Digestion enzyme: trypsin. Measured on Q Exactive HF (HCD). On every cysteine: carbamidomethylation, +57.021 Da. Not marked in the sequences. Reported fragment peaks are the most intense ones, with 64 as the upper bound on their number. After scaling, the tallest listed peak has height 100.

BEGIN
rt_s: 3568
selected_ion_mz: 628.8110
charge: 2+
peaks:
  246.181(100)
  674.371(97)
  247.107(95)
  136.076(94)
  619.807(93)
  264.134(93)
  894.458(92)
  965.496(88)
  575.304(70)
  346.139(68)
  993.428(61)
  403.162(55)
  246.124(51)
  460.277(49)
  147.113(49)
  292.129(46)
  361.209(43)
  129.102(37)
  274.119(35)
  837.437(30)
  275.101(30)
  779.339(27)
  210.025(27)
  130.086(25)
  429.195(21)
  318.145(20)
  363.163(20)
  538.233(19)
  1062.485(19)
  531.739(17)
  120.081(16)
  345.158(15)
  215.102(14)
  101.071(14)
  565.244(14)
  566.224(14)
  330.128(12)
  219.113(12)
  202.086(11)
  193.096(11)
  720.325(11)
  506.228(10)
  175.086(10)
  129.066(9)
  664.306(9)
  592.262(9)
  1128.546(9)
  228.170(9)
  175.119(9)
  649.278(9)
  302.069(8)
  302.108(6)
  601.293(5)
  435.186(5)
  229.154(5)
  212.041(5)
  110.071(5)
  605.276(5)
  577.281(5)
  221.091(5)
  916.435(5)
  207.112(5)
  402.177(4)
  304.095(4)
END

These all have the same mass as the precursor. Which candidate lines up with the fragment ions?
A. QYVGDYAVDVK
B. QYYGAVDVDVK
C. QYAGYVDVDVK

C. b and y ions that find a matching peak: 7 for A, 9 for B and 11 for C.

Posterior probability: 0.99
Peak annotations:
101.071	a1
129.066	internal-AG
129.102	y1-H2O
130.086	y1-NH3
136.076	Imm-Y
147.113	y1
193.096	internal-GY-CO
215.102	internal-VD
221.091	internal-GY
228.170	y2-H2O
229.154	y2-NH3
246.181	y2
264.134	a2
274.119	b2-H2O
275.101	b2-NH3
292.129	b2
330.128	internal-DVD
345.158	b3-H2O
346.139	b3-NH3
361.209	y3
363.163	b3
402.177	b4-H2O
403.162	b4-NH3
429.195	internal-VDVD
435.186	internal-GYVD
460.277	y4
565.244	b5-H2O
566.224	b5-NH3
575.304	y5
619.807	prec-H2O++
664.306	b6-H2O
674.371	y6
779.339	b7-H2O
837.437	y7
894.458	y8
965.496	y9
993.428	b9-H2O